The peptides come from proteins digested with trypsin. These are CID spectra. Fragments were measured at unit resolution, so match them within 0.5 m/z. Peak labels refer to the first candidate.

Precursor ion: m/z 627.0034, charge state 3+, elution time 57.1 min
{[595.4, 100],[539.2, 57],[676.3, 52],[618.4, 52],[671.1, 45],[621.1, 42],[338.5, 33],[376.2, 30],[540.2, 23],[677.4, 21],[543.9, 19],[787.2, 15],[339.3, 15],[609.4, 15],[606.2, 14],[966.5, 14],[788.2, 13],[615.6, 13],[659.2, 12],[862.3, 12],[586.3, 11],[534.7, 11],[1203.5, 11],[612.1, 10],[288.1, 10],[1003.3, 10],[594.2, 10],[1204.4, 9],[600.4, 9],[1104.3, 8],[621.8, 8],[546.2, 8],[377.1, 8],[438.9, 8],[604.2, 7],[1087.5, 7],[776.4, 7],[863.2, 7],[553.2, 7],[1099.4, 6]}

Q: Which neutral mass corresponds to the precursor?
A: (m/z − 1.00728) × 3 = 1877.988 Da.

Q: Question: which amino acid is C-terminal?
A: Lysine (K)

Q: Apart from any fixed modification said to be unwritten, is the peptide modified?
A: Yes, list a TMT 6/10/11-plex tag on the N-terminus and a TMT 6/10/11-plex tag on K12.

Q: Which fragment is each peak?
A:
y1 +K(tmt): 376.2
y2 +Y: 539.2
y3 +H: 676.3
y3++: 338.5
y5++ +TV: 438.9
b3 +(tmt)-DNS: 546.2
b4 +L: 659.2
b5 +Q: 787.2
b7 +SE: 1003.3
b8 +T: 1104.3
b8++: 553.2
b9 +V: 1203.5
b10++ +H: 671.1
b8-NH3: 1087.5
b8-H2O++: 543.9
prec-H2O+++: 621.1
y1 iso1: 377.1
y2 iso1: 540.2
y3 iso1: 677.4
b9 iso1: 1204.4

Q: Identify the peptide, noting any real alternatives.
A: (tmt)-DNSLQSETVHYK(tmt) [99%]

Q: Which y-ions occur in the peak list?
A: y1, y2, y3 and y5.

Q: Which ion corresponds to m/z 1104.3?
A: The annotation at m/z 1104.3 is b8, which stands for the first 8 residues (DNSLQSET), charge 1+.